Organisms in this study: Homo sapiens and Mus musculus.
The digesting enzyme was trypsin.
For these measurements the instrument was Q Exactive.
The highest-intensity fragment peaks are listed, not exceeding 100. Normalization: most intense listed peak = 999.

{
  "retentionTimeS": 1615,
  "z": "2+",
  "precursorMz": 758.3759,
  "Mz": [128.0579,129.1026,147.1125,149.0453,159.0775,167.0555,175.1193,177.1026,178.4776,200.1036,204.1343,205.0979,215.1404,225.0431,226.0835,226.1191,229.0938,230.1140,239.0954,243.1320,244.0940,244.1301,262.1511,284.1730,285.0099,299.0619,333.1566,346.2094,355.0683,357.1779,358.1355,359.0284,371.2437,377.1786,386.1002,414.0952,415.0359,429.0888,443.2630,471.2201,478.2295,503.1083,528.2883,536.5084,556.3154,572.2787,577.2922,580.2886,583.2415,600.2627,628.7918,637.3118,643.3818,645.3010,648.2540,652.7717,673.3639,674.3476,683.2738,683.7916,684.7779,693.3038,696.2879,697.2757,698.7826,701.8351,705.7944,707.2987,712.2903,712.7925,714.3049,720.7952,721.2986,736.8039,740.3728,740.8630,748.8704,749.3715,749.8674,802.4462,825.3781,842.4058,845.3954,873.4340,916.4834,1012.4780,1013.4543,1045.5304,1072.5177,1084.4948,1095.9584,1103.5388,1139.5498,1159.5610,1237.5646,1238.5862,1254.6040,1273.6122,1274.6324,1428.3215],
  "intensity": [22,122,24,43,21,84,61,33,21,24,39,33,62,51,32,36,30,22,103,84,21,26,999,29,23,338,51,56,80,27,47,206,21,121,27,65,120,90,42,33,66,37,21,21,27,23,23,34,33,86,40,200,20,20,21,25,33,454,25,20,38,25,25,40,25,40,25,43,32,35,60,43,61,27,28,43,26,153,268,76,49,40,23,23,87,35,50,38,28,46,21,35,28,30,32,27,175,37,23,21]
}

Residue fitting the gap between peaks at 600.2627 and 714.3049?
Observed difference: 114.0422. Matching residue: asparagine (N). Residue mass: 114.0429.

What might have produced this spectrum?
LENNENKPVTN[Deamidated]SR
Confidence: 99%

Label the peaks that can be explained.
175.12	y1
215.14	a2
226.08	EN-H2O internal
229.09	NN internal
243.13	b2
244.09	EN internal
262.15	y2
357.18	b3
358.14	ENN internal
377.18	y3
471.22	b4
478.23	y4
577.29	y5
580.29	y10++
583.24	b5-NH3
600.26	b5
628.79	y11-NH3++
637.31	y11++
674.35	y6
696.29	b6-H2O
697.28	b6-NH3
701.84	y12++
714.30	b6
749.37	parent-H2O++
749.87	parent-NH3++
802.45	y7
825.38	b7-NH3
842.41	b7
916.48	y8
1045.53	y9
1159.56	y10
1237.56	b11-NH3
1254.60	b11
1273.61	y11